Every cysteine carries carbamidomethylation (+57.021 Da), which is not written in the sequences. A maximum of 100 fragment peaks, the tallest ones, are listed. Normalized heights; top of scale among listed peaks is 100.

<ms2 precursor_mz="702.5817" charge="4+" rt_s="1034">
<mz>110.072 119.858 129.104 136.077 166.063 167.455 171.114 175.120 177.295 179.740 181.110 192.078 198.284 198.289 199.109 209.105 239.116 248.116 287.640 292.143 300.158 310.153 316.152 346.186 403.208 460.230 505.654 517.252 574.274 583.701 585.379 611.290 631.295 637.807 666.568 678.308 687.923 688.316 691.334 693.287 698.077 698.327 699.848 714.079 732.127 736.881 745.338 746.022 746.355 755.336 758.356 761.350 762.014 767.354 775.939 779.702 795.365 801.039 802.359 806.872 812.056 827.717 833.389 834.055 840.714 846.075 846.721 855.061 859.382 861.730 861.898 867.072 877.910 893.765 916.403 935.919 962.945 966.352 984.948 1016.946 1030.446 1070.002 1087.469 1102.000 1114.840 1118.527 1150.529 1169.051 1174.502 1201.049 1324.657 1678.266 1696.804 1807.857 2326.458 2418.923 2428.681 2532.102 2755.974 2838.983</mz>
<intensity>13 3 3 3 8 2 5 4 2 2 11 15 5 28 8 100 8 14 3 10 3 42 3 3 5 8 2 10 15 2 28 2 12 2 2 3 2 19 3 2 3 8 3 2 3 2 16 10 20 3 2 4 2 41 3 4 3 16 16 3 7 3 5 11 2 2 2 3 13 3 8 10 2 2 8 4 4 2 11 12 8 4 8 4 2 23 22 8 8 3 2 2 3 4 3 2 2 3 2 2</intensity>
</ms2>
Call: AHTPTPGIYM[Oxidation]GRPTHSGGGGGGGGGGGGGGGGR [high, 99%]
PTMs: oxidation on M10 | Theoretical neutral mass: 2806.2702 Da | Mass error: +9.8 ppm | Bonds covered: 24 of 32 | Protein: Transformer-2 protein homolog alpha (TRA2A, Q13595) | Protein positions: 200-232
Interpreted peaks: 175.120: y1, 346.186: y4, 403.208: y5, 460.230: y6, 517.252: y7, 574.274: y8, 287.640: y8(2+), 631.295: y9, 316.152: y9(2+), 688.316: y10, 745.338: y11, 802.359: y12, 859.382: y13, 916.403: y14, 1030.446: y16, 1087.469: y17, 1174.502: y18, 755.336: y21(2+), 833.389: y22(2+), 861.898: y23(2+), 1016.946: y25(2+), 678.308: y25(3+), 1102.000: y27(2+), 1150.529: y28(2+), 767.354: y28(3+), 1201.049: y29(2+), 801.039: y29(3+), 867.072: y31(3+), 209.105: b2, 310.153: b3, 984.948: y25-64(2+), 1070.002: y27-64(2+), 1118.527: y28-64(2+), 1169.051: y29-64(2+), 292.143: b3-18, 181.110: a2, 698.077: parent-18(4+), 698.327: parent-17(4+), 171.114: internal GI, 199.109: internal TP, 239.116: internal HT, 300.158: internal TPT, 110.072: immonium H, 136.077: immonium Y

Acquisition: The biological material was derived from Homo sapiens. Sample details: strain: HEK293; material: cells; fraction: 04. The protease used was trypsin. The spectra were recorded with HCD fragmentation.